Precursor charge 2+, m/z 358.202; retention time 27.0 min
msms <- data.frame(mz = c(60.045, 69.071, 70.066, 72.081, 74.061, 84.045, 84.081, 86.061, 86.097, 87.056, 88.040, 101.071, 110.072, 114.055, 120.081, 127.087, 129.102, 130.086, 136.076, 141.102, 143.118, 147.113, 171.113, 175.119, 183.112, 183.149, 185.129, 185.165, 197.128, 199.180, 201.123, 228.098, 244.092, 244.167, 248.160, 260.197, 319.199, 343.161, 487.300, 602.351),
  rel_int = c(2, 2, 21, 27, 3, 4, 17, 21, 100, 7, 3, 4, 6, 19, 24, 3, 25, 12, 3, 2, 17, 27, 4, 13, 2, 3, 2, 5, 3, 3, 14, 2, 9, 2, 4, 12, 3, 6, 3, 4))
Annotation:
147.113: y1 +K
129.102: y1-H2O
130.086: y1-NH3
74.061: a1
70.066: Imm-P
84.045: Imm-E-H2O
84.081: Imm-K-NH3
86.097: Imm-L/I
First choice: TEIAPGK (low)

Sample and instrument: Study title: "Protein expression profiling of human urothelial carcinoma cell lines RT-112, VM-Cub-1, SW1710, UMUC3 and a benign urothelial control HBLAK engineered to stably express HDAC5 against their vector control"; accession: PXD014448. The sample was prepared from Homo sapiens. Sample conditions: strain: SW1710; material: cultured cells; genotype: HDAC5 overexpression (lentiviral); health: urothelial carcinoma; medium: DMEM GlutaMAX with 10% fetal calf serum. Proteolytic enzyme: trypsin. The peptide ions were fragmented by HCD; the mass spectrometer was Q Exactive.